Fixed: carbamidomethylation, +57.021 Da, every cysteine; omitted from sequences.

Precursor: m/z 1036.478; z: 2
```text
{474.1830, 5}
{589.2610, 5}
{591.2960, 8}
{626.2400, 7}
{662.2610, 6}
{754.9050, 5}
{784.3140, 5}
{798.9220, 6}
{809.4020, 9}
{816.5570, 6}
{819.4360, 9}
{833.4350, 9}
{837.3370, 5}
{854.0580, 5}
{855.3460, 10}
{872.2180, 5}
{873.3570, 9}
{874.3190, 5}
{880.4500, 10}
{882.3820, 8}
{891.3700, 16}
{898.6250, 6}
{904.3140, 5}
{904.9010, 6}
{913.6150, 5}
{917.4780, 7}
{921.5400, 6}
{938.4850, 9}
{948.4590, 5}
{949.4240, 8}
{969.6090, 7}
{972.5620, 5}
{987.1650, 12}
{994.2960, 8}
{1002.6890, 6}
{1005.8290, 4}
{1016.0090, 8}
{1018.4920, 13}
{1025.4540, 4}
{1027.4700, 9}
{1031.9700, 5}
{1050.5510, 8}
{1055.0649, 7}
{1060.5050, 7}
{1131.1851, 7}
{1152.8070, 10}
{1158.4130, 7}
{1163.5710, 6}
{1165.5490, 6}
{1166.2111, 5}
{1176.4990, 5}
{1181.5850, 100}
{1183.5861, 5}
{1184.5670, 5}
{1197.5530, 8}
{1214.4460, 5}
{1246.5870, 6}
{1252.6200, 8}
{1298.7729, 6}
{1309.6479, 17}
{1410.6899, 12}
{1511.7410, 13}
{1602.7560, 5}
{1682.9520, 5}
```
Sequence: STGGEETTGAPGFATDFEAVK
Match confidence: high
Alternative assignments: none in contention
Molecular formula: C89H134N22O35; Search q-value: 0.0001; Protein: RNA helicase (TGME49_220860, A0A125YVU3); Position in protein: 75-95; Species: Toxoplasma gondii; Observed mass: 2070.941 Da; Order not fixed by the main ion series: S1-E6, P11-F13, T15-K21
Fragment matches:
ion	m/z
y11	1181.5850
y13	1309.6479
b10	891.3700
y15	1511.7410
y14	1410.6899
y8	880.4500
b10-H2O	873.3570
parent-H2O++	1027.4700
y7	809.4020
y12	1252.6200
y11++	591.2960
y11-H2O	1163.5710
b7	662.2610
internal PGFATD	589.2610

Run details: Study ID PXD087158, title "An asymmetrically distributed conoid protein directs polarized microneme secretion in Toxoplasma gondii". Sample organism: Toxoplasma gondii ME49. Proximity-labelling proteomics in Toxoplasma gondii to map protein neighbourhoods of the inner conoid. CF5-TurboID samples were compared with cytosolic TurboID controls, and N- and C-terminal ICAT TurboID fusions were compared with matching controls, with two to three biological replicates each. Experimental condition: extract: streptavidin enrichment of biotinylated proteins, in-gel tryptic digest. Protease used: trypsin.